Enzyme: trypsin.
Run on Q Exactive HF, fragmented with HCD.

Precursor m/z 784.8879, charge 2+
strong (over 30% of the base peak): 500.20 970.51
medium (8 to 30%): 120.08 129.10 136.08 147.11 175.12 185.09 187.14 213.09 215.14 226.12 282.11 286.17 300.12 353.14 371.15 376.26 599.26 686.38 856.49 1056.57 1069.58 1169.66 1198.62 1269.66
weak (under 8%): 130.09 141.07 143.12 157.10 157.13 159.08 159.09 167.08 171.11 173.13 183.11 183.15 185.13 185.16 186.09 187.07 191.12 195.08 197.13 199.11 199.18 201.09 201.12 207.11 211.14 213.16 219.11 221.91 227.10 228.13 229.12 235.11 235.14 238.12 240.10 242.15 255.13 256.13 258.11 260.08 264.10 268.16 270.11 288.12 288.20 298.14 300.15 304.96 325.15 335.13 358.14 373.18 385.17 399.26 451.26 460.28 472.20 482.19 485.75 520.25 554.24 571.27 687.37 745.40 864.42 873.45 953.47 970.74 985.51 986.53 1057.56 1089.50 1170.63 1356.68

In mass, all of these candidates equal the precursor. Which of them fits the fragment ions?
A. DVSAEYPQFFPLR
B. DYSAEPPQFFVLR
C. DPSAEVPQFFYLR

It's C: DPSAEVPQFFYLR. A count of matched b and y ions gives 2 for A, 2 for B and 16 for C.

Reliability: 0.99
Fragment ions:
y1: 175.12
y2: 288.20
y3: 451.26
y5: 745.40
y6: 873.45
y7: 970.51
y7(2+): 485.75
y8: 1069.58
y9: 1198.62
y10: 1269.66
y11: 1356.68
b2: 213.09
b3: 300.12
b4: 371.15
b5: 500.20
b6: 599.26
y7-NH3: 953.47
b2-H2O: 195.08
b3-H2O: 282.11
b4-H2O: 353.14
b5-H2O: 482.19
a2: 185.09
a5: 472.20
a6: 571.27
int(SA-H2O): 141.07
int(SA): 159.08
int(VP): 197.13
int(AE): 201.09
int(EV-CO): 201.12
int(PQ): 226.12
int(EV): 229.12
int(PSA-H2O): 238.12
int(PSA): 256.13
int(SAE-H2O): 270.11
int(SAE): 288.12
int(PQF): 373.18
int(PSAE): 385.17
int(PQFF): 520.25
immonium F: 120.08
immonium Y: 136.08